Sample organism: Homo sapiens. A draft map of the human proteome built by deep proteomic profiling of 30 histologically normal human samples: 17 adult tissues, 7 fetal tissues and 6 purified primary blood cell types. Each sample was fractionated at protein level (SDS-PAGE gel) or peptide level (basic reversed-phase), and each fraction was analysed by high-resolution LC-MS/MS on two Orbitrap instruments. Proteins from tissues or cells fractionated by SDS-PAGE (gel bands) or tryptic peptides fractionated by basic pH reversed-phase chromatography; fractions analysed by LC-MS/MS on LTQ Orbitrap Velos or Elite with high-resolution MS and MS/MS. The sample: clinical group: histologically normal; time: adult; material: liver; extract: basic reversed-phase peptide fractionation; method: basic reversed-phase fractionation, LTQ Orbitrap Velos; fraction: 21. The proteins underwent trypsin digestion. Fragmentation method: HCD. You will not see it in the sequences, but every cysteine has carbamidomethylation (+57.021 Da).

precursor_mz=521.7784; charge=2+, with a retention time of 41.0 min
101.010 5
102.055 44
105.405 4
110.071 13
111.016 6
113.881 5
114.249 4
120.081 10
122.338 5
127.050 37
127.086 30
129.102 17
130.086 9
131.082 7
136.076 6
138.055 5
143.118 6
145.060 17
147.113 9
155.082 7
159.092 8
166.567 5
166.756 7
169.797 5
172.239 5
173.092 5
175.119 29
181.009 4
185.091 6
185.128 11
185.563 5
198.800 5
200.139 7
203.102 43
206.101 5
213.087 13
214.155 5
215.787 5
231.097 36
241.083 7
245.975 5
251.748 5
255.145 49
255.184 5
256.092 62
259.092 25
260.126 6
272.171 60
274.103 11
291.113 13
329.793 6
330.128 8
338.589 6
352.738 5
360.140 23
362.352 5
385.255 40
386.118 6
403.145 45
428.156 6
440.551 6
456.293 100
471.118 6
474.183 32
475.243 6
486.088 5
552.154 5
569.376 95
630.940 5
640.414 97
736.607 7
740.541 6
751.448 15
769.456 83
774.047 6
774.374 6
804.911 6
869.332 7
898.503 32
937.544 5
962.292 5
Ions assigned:
y_1 175.119
y_2 272.171
y_3 385.255
y_4 456.293
y_5 569.376
y_6 640.414
y_7 769.456
y_8 898.503
b_1 145.060
b_2 274.103
b_3 403.145
b_4 474.183
y_2-NH3 255.145
y_7-H2O 751.448
b_2-H2O 256.092
internal-AL 185.128
internal-EE-CO 231.097
internal-EE-H2O 241.083
internal-EE 259.092
internal-EEA 330.128
imm E 102.055
Proposed peptides:
#1 (carb)-TEEALALPR | confident, 99%
Modifications: carbamylation on the N-terminus | Calculated mass: 1041.5455 Da | Mass error: -3.1 ppm | Explained intensity: 65% | Bonds covered: 8 of 8 | Protein match: Bifunctional epoxide hydrolase 2 (EPHX2, P34913) | Stretches of unproven order: none